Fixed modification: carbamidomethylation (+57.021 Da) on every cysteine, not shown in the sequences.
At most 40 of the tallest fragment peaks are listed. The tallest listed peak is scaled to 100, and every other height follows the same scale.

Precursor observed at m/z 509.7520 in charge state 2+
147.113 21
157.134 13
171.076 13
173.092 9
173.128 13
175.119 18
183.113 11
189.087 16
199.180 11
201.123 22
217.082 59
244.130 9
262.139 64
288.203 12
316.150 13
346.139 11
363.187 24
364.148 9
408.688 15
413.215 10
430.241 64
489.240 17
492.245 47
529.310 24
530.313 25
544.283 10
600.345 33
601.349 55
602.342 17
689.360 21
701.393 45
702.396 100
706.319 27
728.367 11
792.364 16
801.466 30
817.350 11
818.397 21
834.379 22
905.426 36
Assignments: a2 (157.134) | y1 (175.119) | y2 (288.203) | y6-18^2 (408.688) | y5 (706.319) | y6-17 (817.350) | y6 (834.379)
Shortlist:
1. LAQCEELR (99%)
Elemental formula: C41H71N13O15S
Calculated mass: 1017.4913 Da
Bonds covered: 4 of 7
Taxon: Bos taurus
Measured neutral mass: 1017.489 Da
Order taken from the database: L1-A2, C4-E6
Probably co-isolated: TDVTAVPASR (2+, m/z 508.77): b2 (217.082) | b3 (316.150) | y4 (430.241) | y5 (529.310) | y6 (600.345) | y7 (701.393)

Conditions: Taxonomy: Bos taurus. The peptides come from proteins digested with trypsin. The spectra come from Q Exactive, and fragmentation was by HCD.